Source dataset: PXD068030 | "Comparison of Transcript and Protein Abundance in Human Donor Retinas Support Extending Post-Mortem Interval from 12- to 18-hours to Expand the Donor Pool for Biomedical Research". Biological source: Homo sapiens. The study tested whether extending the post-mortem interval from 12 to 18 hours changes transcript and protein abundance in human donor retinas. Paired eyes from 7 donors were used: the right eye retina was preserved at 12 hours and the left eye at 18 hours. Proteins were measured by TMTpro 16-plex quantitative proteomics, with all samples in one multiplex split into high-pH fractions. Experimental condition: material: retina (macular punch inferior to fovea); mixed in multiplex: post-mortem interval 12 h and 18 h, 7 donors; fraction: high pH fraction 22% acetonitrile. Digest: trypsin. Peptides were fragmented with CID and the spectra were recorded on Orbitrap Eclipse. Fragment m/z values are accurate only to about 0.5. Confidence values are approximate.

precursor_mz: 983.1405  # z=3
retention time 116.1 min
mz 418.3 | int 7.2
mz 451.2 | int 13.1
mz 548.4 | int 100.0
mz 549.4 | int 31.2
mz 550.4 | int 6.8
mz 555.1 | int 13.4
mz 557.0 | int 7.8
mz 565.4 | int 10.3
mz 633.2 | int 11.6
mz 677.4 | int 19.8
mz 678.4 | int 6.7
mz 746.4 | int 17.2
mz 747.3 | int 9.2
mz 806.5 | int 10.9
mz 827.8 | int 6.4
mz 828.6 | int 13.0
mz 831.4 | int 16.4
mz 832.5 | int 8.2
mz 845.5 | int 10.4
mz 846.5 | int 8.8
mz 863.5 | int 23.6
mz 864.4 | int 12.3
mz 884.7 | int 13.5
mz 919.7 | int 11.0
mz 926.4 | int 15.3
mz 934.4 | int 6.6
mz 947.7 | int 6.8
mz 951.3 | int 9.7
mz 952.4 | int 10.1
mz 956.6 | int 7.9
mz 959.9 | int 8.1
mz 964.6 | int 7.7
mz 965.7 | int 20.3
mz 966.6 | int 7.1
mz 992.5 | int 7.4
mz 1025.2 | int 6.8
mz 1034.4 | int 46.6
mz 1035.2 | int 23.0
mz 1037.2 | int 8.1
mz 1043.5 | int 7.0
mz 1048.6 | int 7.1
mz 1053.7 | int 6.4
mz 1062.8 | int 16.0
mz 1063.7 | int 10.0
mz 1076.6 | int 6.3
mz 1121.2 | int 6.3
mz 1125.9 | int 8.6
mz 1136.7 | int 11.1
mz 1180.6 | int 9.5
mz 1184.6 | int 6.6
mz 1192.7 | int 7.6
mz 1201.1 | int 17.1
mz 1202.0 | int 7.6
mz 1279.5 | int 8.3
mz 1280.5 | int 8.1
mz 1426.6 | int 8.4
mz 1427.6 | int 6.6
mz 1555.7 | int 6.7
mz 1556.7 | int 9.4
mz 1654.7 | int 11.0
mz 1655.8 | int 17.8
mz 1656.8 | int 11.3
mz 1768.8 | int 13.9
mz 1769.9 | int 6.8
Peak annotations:
451.2	y1 +K[TMTpro]
548.4	y2 +P
677.4	y3 +E
806.5	y4 +E
863.5	y5 +G
964.6	y6 +T
1180.6	y8 +DT
418.3	b1 +[TMTpro]-L
565.4	b2 +F
831.4	b4 +C[Trioxidation]D
1279.5	b8
1426.6	b9 +F
1555.7	b10 +E
1654.7	b11 +V
827.8	b11++
884.7	b12++ +L
992.5	b14++ +DT
1043.5	b15++ +T
845.5	y5-H2O
1048.6	y7-NH3
1034.4	b15-H2O++
549.4	y2 isotope
678.4	y3 isotope
832.5	b4 isotope
864.4	y5 isotope
1280.5	b8 isotope
1427.6	b9 isotope
Best hit: [TMTpro]-LFC[Trioxidation]DFGDEFEVLDTTGEEPK[TMTpro] (prob. 0.85); something else (prob. 0.15)
Error: +0.6 ppm | Share of listed intensity explained: 52% | Cleavages seen: 14 of 19 | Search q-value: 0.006 | Observed mass: 2946.400 Da